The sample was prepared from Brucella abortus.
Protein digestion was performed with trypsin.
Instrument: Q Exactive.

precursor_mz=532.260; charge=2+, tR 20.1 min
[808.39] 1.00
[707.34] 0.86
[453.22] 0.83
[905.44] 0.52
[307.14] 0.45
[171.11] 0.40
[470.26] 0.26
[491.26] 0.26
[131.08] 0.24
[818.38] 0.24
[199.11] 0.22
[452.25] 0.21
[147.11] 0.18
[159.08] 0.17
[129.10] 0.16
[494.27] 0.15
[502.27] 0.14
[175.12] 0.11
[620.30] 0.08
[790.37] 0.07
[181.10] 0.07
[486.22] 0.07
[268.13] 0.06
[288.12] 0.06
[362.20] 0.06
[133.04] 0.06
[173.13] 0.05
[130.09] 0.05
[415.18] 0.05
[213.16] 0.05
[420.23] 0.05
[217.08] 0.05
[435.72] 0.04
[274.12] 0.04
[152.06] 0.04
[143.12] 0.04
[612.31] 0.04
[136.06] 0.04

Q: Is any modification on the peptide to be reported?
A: Yes, carbamidomethylation on C9.

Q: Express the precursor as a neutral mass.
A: Taking the proton mass 1.00728 off the m/z and then multiplying by 2 gives 1062.505 Da.

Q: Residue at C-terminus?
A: That is lysine (K).

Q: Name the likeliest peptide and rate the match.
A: GTPTSEALC(+57.02)K, firm

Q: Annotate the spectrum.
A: y1-18 = 129.10, y1-17 = 130.09, a2 = 131.08, immonium C(cam) = 133.04, y1 = 147.11, b2 = 159.08, internal TP-28 = 171.11, internal TP-18 = 181.10, internal TP = 199.11, internal SE = 217.08, internal LC(+57.02) = 274.12, internal SEA = 288.12, y2 = 307.14, internal PTSE = 415.18, y3 = 420.23, y8^2 = 453.22, internal PTSEA = 486.22, y4 = 491.26, y5 = 620.30, y6 = 707.34, y7-18 = 790.37, y7 = 808.39, y8 = 905.44

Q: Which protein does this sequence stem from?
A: MetC, cystathionine beta-lyase (metC, Q57E07), residues 52 to 61.

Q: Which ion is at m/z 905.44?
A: The peak at m/z 905.44 is y8: the last 8 residues (PTSEALCK), charge 1+.